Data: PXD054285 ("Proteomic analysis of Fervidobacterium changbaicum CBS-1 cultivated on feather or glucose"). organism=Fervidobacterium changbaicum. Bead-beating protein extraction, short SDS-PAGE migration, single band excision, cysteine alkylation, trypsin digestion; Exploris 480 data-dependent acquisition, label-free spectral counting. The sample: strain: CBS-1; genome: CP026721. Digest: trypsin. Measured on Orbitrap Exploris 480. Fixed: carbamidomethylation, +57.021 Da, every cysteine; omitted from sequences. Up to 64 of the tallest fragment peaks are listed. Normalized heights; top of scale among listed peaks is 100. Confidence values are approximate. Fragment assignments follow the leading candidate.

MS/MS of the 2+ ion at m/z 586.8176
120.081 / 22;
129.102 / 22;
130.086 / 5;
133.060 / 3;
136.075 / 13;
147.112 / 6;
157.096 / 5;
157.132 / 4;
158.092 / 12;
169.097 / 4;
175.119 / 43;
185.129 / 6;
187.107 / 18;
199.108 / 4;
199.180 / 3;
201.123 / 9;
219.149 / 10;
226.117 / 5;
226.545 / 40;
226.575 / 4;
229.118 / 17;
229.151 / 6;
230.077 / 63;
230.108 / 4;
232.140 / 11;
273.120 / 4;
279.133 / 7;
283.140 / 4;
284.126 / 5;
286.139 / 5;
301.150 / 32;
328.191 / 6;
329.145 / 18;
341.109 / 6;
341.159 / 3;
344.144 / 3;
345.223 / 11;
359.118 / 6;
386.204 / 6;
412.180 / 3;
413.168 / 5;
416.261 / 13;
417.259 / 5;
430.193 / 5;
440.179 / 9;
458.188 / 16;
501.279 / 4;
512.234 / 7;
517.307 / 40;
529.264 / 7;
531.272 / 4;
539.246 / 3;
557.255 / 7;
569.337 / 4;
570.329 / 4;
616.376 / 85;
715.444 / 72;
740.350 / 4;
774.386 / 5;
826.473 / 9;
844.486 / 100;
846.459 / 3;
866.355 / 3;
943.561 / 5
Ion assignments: 844.486 is y_8; 616.376 is y_6; 715.444 is y_7; 230.077 is b_3; 175.119 is y_1; 517.307 is y_5; 301.150 is a_4; 329.145 is b_4; 229.118 is int. VE; 458.188 is b_5; 416.261 is y_4; 158.092 is y_1-NH3; 232.140 is y_2; 345.223 is y_3; 826.473 is y_8-H2O; 440.179 is b_5-H2O; 201.123 is int. VT; 529.264 is a_6; 557.255 is b_6; 185.129 is int. AL; 943.561 is y_9; 430.193 is a_5; 157.132 is int. AL-CO; 344.144 is int. DVE; 539.246 is b_6-H2O
Peptide matches: {"GGDVEVVTALGR": 0.99}
Mods: none; Precursor mass error: +0.8 ppm; Share of listed intensity explained: 68%; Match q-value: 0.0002; Species: Fervidobacterium changbaicum; Neutral mass: 1171.621 Da